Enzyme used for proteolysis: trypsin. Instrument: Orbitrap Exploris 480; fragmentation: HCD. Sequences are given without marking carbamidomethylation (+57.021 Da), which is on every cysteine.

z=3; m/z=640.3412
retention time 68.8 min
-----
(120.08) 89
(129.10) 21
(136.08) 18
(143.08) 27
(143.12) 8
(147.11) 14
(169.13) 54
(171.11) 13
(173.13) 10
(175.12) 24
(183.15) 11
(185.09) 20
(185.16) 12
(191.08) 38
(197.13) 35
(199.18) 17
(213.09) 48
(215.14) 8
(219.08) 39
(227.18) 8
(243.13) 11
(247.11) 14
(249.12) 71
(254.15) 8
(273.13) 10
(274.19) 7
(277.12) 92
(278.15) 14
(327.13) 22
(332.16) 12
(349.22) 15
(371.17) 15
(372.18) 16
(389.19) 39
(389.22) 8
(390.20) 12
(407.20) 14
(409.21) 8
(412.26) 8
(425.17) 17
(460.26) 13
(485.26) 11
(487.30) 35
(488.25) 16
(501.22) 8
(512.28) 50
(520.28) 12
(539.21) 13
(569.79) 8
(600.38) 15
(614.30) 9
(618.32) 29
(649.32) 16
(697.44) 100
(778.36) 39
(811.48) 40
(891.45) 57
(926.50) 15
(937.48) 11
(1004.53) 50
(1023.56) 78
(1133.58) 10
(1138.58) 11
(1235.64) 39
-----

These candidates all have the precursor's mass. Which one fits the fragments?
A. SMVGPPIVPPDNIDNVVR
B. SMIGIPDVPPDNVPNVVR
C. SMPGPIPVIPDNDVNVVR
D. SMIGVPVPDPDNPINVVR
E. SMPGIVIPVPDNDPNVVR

SMIGVPVPDPDNPINVVR, candidate D.

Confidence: high
Explained peaks:
y1 175.12
a2 191.08
b2 219.08
int(GVP) 254.15
y2 274.19
int(PDN) 327.13
b3 332.16
y6²⁺ 349.22
b4-H2O 371.17
b4 389.19
int(PVPD) 409.21
int(PDPD) 425.17
a5 460.26
y4 487.30
b5 488.25
y9²⁺ 512.28
int(PDPDN) 539.21
y10²⁺ 569.79
y5 600.38
y11²⁺ 618.32
y6 697.44
y7 811.48
y8 926.50
y9 1023.56
y10 1138.58
y11 1235.64